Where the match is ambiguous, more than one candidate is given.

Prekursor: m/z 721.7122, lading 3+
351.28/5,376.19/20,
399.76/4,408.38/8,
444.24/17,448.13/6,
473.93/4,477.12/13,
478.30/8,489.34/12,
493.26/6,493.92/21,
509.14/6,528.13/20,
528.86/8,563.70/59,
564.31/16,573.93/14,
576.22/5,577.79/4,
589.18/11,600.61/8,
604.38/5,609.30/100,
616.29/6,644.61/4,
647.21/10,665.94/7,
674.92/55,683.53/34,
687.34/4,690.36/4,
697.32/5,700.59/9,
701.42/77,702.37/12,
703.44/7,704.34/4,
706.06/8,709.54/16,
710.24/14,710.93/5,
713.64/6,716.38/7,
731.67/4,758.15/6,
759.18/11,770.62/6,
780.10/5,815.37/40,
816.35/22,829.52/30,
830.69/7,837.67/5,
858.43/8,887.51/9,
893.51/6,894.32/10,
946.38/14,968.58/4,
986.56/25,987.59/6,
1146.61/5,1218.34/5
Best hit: (+229.16)-SEVAAEAVC(+57.02)AMNPDLK(+229.16)
How sure: 0.99
Modifications: a TMT 6/10/11-plex tag on the N-terminus, carbamidomethylation on C9 and a TMT 6/10/11-plex tag on K16; Formula: C86[13C]8H157N21[15N]2O30S2; Theoretical neutral mass: 2162.1117 Da; Share of listed intensity explained: 52%; Bond coverage: 11 of 15; Organism: Saccharomyces cerevisiae; Neutral mass: 2162.115 Da; Stretches of unproven order: S1-A4, E6-A7
Assignments:
609.30: b10 2+
701.42: y4
674.92: b11 2+
815.37: y5
986.56: b8
493.92: b8 2+
376.19: y1
444.24: b7 2+
573.93: b9 2+
946.38: y6
702.37: y4 isotope
489.34: y2
589.18: y8 2+
894.32: b15 2+
887.51: b7
987.59: b8 isotope
616.29: b4
1146.61: b9
351.28: y4 2+
604.38: y3
687.34: b5

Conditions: Organism(s): Saccharomyces cerevisiae. Sample details: run type: fraction series; method: TMT 2-plex, multinotch SPS-MS3, Orbitrap Fusion; fraction: super-fraction 1. Expect fragment mass errors of up to 0.5 m/z.